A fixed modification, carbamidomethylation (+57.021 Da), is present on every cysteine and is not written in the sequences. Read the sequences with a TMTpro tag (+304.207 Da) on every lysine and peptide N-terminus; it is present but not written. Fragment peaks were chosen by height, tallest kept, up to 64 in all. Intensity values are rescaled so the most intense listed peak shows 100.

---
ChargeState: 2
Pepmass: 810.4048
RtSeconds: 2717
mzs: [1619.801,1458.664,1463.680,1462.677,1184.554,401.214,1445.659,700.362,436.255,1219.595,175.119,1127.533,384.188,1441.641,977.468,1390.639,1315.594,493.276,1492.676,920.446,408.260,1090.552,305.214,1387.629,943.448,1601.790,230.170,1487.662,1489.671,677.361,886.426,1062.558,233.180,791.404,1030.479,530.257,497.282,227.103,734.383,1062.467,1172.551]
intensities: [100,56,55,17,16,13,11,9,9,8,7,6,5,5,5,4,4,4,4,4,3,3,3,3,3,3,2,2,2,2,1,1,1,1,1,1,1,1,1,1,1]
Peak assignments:
y1 175.119
tag ion 305.214
y3-NH3 384.188
y3 401.214
a1 408.260
b1 436.255
b2 493.276
y4 530.257
b4 677.361
y6 700.362
b5 734.383
b6 791.404
y8 886.426
b7 920.446
y9 943.448
b8 977.468
y10 1030.479
a9 1062.558
b9 1090.552
y11 1127.533
y12 1184.554
b10 1219.595
prec 1619.801
Candidate sequences:
1. MGPSGGEGIEPER 0.99
Precursor mass error: +0.3 ppm
Backbone bonds with an ion: 11 of 12
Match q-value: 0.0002
Protein: LIM and SH3 domain protein 1 (Lasp1, Q99MZ8)
Position in protein: 131-143
Species: Rattus norvegicus
Order not shown by the fragments: P11-E12

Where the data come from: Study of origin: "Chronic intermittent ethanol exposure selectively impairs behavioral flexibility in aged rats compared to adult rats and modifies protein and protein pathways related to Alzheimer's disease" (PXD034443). Sampled organism(s): Rattus norvegicus. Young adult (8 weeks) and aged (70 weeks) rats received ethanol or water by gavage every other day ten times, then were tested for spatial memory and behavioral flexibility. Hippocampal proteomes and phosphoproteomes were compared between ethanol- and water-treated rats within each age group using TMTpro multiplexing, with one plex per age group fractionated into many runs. Experimental condition: material: hippocampus; time: young adult (8 weeks old at start); tmt mix: ethanol gavage and water gavage rats; fraction: 12. Enzymatic digestion was performed using trypsin. Recorded on Q Exactive HF.